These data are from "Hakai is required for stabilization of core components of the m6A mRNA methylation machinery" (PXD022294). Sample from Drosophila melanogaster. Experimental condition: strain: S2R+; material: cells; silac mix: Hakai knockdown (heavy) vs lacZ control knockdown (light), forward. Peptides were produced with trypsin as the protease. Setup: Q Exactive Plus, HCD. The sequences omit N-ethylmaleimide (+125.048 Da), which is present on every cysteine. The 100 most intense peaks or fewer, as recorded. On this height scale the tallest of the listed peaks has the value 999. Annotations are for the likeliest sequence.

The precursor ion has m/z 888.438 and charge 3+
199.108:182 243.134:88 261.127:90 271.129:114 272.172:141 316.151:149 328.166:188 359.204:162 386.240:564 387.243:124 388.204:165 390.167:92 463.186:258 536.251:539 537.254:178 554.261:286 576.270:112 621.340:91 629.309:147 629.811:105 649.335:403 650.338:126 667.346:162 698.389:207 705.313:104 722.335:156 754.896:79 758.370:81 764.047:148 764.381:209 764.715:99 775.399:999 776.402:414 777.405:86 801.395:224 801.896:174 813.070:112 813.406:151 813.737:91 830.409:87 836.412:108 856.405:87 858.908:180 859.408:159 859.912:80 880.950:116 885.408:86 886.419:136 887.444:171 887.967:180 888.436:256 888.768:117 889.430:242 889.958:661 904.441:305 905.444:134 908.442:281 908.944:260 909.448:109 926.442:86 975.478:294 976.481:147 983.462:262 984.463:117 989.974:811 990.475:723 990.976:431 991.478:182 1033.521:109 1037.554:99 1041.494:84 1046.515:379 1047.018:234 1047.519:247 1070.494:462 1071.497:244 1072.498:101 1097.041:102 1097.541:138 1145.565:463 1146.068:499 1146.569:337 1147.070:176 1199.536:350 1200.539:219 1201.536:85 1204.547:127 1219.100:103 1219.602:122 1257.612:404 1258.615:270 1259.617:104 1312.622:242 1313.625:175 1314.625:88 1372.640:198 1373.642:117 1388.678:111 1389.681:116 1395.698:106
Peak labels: 386.240 [y4], 775.399 [y7 +PYE], 388.204 [y7++], 904.441 [y8 +E], 975.478 [y9 +A], 1046.515 [y10 +A], 1257.612 [y12 +PN], 629.309 [y12++], 1372.640 [y13 +D], 801.395 [y15++ +TK], 858.908 [y16++ +D], 908.442 [y17++ +V], 989.974 [y18++ +Y], 1097.041 [y20++ +TI], 1145.565 [y21++ +P], 764.047 [y21+++], 1219.100 [y22++ +F], 813.070 [y22+++], 758.370 [y7-NH3], 554.261 [b5-H2O], 667.346 [b6-H2O], 830.409 [b7-H2O], 1388.678 [b12-H2O], 199.108 [a2], 888.436 [p+++], 316.151 [internal VDT], 390.167 [internal EPY], 387.243 [y4 M+1], 629.811 [y12++ M+1], 764.381 [y21+++ M+1], 764.715 [y21+++ M+2], 776.402 [y7 M+1], 777.405 [y7 M+2], 801.896 [y15++ M+1], 813.406 [y22+++ M+1], 813.737 [y22+++ M+2], 859.408 [y16++ M+1], 859.912 [y16++ M+2], 888.768 [p+++ M+1], 905.444 [y8 M+1], 908.944 [y17++ M+1], 909.448 [y17++ M+2], 976.481 [y9 M+1], 990.475 [y18++ M+1], 990.976 [y18++ M+2], 991.478 [y18++ M+3], 1047.519 [y10 M+1], 1097.541 [y20++ M+1], 1146.068 [y21++ M+1], 1146.569 [y21++ M+2], 1147.070 [y21++ M+3], 1219.602 [y22++ M+1], 1258.615 [y12 M+1], 1259.617 [y12 M+2], 1373.642 [y13 M+1], 1389.681 [b12-H2O M+1]
Proposed sequence: EPFPTIYVDTKDPNAAEPYEPAAK
How sure: secure
Elemental formula: C122H179N27O40; Share of listed intensity explained: 62%; Bond coverage: 14 of 23; Taxon: Drosophila melanogaster; Neutral mass: 2662.292 Da; Order taken from the database: E1-P2, T5-I6, T10-K11, P13-N14, P18-E20, P21-K24